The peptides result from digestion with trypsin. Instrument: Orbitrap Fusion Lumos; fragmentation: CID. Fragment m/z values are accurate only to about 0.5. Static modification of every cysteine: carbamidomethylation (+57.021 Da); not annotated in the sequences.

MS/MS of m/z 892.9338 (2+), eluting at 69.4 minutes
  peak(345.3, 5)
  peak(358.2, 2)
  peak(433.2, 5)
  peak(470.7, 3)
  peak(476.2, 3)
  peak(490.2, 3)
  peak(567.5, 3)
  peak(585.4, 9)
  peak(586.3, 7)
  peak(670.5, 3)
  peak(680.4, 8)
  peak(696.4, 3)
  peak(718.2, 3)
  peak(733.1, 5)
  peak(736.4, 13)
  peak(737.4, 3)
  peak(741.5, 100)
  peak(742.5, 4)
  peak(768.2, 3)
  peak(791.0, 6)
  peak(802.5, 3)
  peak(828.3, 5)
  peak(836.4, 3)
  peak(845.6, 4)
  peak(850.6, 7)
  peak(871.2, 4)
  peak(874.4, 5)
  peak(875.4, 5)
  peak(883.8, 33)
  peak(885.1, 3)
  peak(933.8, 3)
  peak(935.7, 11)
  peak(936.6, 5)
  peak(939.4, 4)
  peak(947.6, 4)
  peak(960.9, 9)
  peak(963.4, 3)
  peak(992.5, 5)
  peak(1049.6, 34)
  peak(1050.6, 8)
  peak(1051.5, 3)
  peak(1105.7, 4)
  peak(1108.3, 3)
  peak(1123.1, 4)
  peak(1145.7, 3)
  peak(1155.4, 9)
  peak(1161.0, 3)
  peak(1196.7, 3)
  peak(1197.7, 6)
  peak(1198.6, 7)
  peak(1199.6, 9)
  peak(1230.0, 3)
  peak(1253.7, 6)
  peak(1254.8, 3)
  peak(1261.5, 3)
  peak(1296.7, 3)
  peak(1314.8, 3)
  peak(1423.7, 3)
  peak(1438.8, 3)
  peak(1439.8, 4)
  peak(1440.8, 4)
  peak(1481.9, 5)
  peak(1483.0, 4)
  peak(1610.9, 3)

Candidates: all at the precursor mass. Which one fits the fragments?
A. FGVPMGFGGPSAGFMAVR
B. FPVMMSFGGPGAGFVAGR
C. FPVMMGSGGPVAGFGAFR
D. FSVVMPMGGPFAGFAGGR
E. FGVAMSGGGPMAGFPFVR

A: FGVPMGFGGPSAGFMAVR. b and y ions with a match: 17 for A, 4 for B, 2 for C, 3 for D and 5 for E.

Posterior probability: 0.99
Interpreted peaks:
741.5,y15^2
1049.6,y11
883.8,precursor-H2O^2
736.4,b7
935.7,y9
1050.6,y11+i
680.4,y6
850.6,b9
1253.7,y13
791.0,y16^2
992.5,y10
936.6,y9+i
1481.9,y15
345.3,y3
1105.7,b12
1483.0,y15+i
1440.8,b15
947.6,b10
737.4,b7+i
1196.7,y12
1254.8,y13+i
476.2,y4
1610.9,b17